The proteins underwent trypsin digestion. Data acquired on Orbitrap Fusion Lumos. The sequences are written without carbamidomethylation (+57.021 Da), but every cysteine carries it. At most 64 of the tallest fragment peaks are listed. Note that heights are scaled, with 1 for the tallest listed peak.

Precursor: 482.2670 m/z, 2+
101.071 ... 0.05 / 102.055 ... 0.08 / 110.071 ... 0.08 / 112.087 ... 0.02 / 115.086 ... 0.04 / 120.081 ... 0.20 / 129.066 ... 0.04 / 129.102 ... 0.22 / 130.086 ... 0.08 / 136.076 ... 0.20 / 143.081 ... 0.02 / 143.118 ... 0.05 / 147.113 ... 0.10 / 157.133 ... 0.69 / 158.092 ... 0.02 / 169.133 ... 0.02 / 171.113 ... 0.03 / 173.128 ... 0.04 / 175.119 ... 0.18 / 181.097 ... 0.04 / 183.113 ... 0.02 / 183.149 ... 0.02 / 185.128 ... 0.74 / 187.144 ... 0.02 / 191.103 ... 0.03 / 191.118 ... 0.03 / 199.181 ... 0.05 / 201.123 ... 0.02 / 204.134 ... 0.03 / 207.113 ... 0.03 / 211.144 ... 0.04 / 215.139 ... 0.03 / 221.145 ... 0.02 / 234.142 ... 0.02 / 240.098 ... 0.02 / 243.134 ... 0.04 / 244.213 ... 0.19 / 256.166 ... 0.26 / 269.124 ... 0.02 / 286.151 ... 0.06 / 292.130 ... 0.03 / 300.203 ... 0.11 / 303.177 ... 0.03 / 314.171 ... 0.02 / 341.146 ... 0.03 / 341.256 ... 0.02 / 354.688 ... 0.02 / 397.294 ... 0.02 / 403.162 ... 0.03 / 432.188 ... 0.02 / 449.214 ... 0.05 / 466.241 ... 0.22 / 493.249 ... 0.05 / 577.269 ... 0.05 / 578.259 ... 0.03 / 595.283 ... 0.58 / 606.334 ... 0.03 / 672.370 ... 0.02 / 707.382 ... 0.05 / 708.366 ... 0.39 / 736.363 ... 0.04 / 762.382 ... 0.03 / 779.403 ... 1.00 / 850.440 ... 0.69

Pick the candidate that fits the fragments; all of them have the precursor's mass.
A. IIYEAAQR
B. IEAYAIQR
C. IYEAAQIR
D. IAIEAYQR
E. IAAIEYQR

Answer: E
The number of matched b and y ions is 3 for A, 5 for B, 2 for C, 6 for D and 10 for E.

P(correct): 0.99
Fragment assignments: {"y1": 175.119, "y2": 303.177, "y3": 466.241, "y4": 595.283, "y5": 708.366, "y5^2+": 354.688, "y6": 779.403, "y7": 850.440, "b2": 185.128, "b3": 256.166, "y1-NH3": 158.092, "y2-NH3": 286.151, "y3-NH3": 449.214, "y4-H2O": 577.269, "y4-NH3": 578.259, "y6-NH3": 762.382, "a2": 157.133, "int. AA-CO": 115.086, "int. AA": 143.081, "int. IE-CO": 215.139, "int. IE": 243.134, "int. YQ": 292.130, "int. AIE": 314.171, "imm. Q": 101.071, "imm. E": 102.055, "imm. R-NH3": 112.087, "imm. Y": 136.076}